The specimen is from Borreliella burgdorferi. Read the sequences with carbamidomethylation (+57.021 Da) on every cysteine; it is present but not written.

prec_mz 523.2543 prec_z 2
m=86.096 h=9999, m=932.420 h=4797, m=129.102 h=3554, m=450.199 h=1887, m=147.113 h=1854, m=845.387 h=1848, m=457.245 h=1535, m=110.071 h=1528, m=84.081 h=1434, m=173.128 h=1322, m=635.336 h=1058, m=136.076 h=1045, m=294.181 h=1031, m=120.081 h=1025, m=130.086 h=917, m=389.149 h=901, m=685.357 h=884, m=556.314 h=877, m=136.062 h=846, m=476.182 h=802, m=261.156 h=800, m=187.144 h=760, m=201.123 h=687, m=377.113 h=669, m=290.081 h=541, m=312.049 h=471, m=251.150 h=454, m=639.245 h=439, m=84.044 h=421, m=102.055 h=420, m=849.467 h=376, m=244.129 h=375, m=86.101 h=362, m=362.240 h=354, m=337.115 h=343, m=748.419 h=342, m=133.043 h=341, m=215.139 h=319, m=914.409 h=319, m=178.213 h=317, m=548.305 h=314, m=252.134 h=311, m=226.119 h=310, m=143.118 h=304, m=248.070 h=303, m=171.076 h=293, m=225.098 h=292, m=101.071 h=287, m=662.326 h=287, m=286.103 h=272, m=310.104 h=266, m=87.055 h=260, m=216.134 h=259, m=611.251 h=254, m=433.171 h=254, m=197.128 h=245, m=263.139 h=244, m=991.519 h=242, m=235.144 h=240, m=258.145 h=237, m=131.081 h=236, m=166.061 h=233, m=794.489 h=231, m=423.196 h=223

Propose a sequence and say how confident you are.
ISCEVYFK (prob. 99%)

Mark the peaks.
147.113 y1, 294.181 y2, 457.245 y3, 556.314 y4, 685.357 y5, 845.387 y6, 423.196 y6^2, 932.420 y7, 201.123 b2, 129.102 y1-H2O, 130.086 y1-NH3, 914.409 y7-H2O, 173.128 a2, 235.144 int(VY-CO), 248.070 int(SC), 263.139 int(VY), 290.081 int(CE), 377.113 int(SCE), 389.149 int(CEV), 476.182 int(SCEV), 84.044 imm. E-H2O, 84.081 imm. K-NH3, 86.096 imm. L/I, 102.055 imm. E, 120.081 imm. F, 133.043 imm. C(cam), 136.076 imm. Y